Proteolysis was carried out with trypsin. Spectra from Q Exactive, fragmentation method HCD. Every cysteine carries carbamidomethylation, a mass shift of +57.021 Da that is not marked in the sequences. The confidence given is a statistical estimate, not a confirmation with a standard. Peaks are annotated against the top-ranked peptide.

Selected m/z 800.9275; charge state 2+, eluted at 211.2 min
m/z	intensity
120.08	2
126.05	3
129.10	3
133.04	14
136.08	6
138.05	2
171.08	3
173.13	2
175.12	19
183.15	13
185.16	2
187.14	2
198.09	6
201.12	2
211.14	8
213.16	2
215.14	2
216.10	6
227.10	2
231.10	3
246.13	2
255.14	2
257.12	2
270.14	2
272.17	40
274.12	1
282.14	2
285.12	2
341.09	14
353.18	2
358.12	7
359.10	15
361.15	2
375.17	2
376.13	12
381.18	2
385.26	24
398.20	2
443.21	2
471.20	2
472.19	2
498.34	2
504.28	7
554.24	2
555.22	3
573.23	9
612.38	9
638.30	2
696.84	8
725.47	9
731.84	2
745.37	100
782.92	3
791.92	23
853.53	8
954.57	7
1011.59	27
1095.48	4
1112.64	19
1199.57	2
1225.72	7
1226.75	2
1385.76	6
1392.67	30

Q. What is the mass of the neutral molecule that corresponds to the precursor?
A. 1599.840 Da = 2 × (m/z − 1.00728).

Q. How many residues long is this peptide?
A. A total of 14 residues.

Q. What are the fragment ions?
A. 175.12 (y1); 272.17 (y2); 385.26 (y3); 498.34 (y4); 612.38 (y5); 725.47 (y6); 853.53 (y7); 954.57 (y8); 1011.59 (y9); 1112.64 (y10); 1225.72 (y11); 1385.76 (y12); 216.10 (b2); 376.13 (b3); 255.14 (y2-NH3); 198.09 (b2-H2O); 358.12 (b3-H2O); 359.10 (b3-NH3); 471.20 (b4-H2O); 472.19 (b4-NH3); 573.23 (b5-NH3); 1199.57 (b11-NH3); 791.92 (precursor-H2O++); 183.15 (int. LP-CO); 187.14 (int. LT-CO); 211.14 (int. LP); 215.14 (int. LT); 246.13 (int. CL-CO); 274.12 (int. CL); 361.15 (int. SCL); 375.17 (int. CLT); 133.04 (Imm-C(cam))

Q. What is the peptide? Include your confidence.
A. {"QSCLTGTQLNILPR": "high"}

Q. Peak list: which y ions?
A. y1, y2, y3, y4, y5, y6, y7, y8, y9, y10, y11 and y12.